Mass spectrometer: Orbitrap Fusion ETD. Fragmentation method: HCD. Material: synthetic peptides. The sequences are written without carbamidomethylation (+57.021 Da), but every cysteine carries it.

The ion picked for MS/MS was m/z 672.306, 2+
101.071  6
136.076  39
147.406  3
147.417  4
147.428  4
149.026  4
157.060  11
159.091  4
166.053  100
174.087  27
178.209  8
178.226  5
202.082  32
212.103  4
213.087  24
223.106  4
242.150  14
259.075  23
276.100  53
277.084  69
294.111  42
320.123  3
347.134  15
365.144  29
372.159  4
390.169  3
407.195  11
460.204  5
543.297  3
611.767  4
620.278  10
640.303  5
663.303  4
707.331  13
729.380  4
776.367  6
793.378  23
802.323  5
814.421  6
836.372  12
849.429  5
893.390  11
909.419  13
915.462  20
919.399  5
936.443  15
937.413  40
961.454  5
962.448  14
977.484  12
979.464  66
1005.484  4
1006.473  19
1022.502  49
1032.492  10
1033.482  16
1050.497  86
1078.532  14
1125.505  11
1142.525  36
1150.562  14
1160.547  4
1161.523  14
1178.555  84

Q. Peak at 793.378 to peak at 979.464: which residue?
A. The gap amounts to 186.086; the matching residue is tryptophan (W) at residue mass 186.079.

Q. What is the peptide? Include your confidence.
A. NSYWRETLQM[Oxidation]
Conf.: secure

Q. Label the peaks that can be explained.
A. y1 (166.053) | b8 (1050.497) | b9 (1178.555) | y2-NH3 (277.084) | y7 (979.464) | y2-H2O (276.100) | a8 (1022.502) | y2 (294.111) | b7 (937.413) | Y immonium (136.076) | y8 (1142.525) | b2 (202.082) | b3 (365.144) | a2 (174.087) | y6 (793.378) | y7-CH4SO (915.462) | b3-H2O (347.134) | a9 (1150.562) | int(LQ) (242.150) | y8-CH4SO (1078.532) | b9-NH3 (1161.523) | a7 (909.419) | b6 (836.372) | y8-NH3 (1125.505) | y3 (407.195) | b8-H2O (1032.492) | Q immonium (101.071) | p-CH4SO^2 (640.303) | b7-H2O (919.399) | b7-H2O^2 (460.204) | y7-H2O (961.454) | W immonium (159.091) | b9-H2O (1160.547) | p-H2O^2 (663.303) | y3-NH3 (390.169)